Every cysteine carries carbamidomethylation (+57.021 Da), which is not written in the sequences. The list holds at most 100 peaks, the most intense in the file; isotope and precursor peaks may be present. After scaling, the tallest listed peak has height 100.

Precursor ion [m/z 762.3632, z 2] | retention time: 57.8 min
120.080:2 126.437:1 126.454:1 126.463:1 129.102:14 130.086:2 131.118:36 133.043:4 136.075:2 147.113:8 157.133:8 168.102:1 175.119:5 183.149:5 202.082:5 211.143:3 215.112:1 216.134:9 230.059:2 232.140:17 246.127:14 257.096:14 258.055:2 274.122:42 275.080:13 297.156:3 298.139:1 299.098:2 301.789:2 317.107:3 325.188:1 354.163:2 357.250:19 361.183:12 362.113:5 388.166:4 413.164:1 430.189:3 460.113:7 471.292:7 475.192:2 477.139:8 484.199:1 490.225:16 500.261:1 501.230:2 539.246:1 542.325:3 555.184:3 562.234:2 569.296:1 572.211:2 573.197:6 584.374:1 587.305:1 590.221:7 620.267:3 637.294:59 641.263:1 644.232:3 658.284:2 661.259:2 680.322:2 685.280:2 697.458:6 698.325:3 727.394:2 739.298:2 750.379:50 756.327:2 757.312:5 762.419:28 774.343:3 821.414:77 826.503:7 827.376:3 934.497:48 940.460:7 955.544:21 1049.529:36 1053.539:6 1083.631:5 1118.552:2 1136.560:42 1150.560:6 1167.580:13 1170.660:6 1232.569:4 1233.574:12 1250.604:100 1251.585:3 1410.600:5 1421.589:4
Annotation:
120.080 → immonium F
133.043 → immonium C(cam)
175.119 → y(1)
202.082 → NS internal
215.112 → y(2)-17
232.140 → y(2)
246.127 → a(2)
274.122 → b(2)
275.080 → CN internal
299.098 → NSD-18 internal
317.107 → NSD internal
361.183 → y(3)
362.113 → CNS internal
388.166 → b(3)
475.192 → b(4)
477.139 → CNSD internal
490.225 → y(4)
572.211 → b(5)-18
573.197 → b(5)-17
590.221 → b(5)
620.267 → y(5)-17
637.294 → y(5)
750.379 → y(6)
756.327 → b(7)-18
757.312 → b(7)-17
774.343 → b(7)
821.414 → y(7)
934.497 → y(8)
1049.529 → y(9)
1118.552 → y(10)-18
1136.560 → y(10)
1233.574 → y(11)-17
1250.604 → y(11)
Best hit: LCNSDLAIFEEGR (confidence 99%)
Monoisotopic mass: 1522.7086 Da | Precursor error: +2.1 ppm | Matched intensity: 66% | Protein: BRO1 domain-containing protein (SMACR_07501, A0A8S8ZFF9) | Order taken from the database: L1-C2

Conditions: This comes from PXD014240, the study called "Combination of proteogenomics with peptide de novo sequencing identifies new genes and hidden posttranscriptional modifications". Taxon: Sordaria macrospora. Recorded for this sample: strain: R19027 (wild type); genotype: wild type; genome: PRJNA391581; material: mycelium; time: 7 days; medium: BMM liquid medium; method: trypsin digestion, pH 8. Digestion of the proteins employed trypsin.